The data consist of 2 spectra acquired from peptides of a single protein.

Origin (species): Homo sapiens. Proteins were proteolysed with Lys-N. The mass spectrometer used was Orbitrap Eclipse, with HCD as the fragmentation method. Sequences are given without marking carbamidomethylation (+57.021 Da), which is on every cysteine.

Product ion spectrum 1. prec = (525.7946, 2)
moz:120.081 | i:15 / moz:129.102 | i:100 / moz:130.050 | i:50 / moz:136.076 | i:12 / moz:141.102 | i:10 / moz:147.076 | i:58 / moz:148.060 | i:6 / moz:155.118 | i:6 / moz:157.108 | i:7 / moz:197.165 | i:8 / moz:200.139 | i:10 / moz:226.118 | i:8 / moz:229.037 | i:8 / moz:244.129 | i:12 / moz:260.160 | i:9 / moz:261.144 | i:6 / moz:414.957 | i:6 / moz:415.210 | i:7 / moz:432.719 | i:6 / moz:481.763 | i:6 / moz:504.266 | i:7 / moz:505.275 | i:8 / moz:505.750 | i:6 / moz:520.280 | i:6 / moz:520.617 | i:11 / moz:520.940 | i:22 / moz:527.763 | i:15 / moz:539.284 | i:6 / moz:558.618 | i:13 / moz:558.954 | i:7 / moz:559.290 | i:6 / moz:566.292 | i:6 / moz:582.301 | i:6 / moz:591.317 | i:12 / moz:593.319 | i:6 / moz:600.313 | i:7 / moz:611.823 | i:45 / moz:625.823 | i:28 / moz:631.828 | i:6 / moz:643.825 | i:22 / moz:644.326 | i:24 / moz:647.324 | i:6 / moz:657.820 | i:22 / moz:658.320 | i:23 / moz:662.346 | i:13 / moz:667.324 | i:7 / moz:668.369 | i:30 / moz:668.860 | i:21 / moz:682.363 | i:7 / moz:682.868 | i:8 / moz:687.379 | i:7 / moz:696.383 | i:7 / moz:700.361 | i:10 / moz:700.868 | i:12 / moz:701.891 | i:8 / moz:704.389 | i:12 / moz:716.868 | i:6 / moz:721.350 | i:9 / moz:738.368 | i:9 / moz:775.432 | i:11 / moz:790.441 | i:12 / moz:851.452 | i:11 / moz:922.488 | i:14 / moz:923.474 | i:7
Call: KALAYDKLE
Match probability: 99%
What each peak is:
130.050  y1-H2O
922.488  y8
662.346  b6
136.076  imm Y
790.441  b7
851.452  y7
200.139  b2
738.368  y6
504.266  y4
667.324  y5
261.144  y2
148.060  y1

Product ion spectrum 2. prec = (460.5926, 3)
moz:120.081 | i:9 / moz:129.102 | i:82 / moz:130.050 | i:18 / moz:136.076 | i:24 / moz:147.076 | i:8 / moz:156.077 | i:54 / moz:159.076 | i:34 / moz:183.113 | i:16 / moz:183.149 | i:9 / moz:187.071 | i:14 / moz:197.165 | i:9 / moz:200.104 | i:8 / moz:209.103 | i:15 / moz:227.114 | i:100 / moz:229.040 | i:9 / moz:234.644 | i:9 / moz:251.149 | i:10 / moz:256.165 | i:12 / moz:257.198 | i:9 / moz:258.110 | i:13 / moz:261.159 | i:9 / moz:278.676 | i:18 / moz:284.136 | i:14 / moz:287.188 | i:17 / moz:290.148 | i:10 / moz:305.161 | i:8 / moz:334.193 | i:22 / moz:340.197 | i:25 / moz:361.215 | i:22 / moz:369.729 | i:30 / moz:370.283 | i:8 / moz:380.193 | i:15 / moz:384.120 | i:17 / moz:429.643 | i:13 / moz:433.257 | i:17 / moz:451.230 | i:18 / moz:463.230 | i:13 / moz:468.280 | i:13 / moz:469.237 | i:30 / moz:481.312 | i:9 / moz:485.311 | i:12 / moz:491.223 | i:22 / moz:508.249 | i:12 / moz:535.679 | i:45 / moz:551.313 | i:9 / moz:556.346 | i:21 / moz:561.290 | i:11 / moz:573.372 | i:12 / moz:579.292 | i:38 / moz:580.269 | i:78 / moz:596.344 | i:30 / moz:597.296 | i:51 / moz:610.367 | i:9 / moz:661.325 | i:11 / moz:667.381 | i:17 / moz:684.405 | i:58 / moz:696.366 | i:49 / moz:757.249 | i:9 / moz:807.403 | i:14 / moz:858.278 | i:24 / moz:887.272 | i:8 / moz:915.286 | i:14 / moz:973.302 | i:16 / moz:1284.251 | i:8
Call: KKLDAQVQELHA
Match probability: 99%
What each peak is:
227.114  y2
129.102  b2^2
580.269  y5-NH3
684.405  b6
597.296  y5
696.366  y6
579.292  y5-H2O
159.076  int(DA-CO)
469.237  y4
340.197  y3
334.193  b6-NH3^2
556.346  b5
278.676  b5^2
451.230  y4-H2O
667.381  b6-NH3
209.103  y2-H2O
380.193  int(ELH)
807.403  y7-NH3
187.071  int(DA)
258.110  int(QE)
468.280  b4-NH3
485.311  b4
508.249  int(QELH)
251.149  int(LH)
290.148  y5-H2O^2
234.644  b4-NH3^2
257.198  b2
200.104  int(AQ)
370.283  b3

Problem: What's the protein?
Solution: Myosin-10 (MYH10, P35580).